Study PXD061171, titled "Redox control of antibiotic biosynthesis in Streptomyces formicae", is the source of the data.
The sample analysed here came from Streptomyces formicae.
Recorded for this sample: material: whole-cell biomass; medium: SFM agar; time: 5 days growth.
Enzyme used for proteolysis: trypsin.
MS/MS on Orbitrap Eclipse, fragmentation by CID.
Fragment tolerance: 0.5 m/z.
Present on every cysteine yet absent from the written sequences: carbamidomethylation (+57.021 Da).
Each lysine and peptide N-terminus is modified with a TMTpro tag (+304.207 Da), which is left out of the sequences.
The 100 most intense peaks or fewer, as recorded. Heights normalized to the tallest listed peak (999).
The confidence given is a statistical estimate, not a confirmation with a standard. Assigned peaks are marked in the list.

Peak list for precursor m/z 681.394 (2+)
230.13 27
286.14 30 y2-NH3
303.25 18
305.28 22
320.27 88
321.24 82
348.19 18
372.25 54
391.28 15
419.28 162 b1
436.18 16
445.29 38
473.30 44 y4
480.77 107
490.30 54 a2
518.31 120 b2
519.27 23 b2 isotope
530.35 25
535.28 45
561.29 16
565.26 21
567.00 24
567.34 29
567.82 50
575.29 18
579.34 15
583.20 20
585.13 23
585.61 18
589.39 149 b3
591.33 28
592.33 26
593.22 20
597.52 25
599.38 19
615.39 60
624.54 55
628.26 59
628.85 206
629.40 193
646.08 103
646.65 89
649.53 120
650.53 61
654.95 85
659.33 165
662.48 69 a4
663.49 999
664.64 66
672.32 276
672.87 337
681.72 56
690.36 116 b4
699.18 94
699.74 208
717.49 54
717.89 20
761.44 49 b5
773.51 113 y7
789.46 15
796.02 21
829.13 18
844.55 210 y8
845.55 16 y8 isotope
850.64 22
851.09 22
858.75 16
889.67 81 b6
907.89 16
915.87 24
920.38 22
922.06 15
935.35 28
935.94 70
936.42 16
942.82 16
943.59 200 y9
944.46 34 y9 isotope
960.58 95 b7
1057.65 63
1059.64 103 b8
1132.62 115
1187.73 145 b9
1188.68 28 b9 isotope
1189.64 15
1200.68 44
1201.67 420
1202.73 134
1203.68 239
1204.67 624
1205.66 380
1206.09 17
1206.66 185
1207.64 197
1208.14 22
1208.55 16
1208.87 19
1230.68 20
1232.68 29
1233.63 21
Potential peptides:
  NVATAQAVQR - almost certain
Modifications: only the fixed ones
Chemical formula: C51[13C]7H101N17[15N]2O18
Calculated monoisotopic mass: 1360.7748 Da
Share of listed intensity explained: 21%
Cleavages seen: 9 of 9
Protein match: Putative membrane protein (KY5_4282c, A0A291QBX6)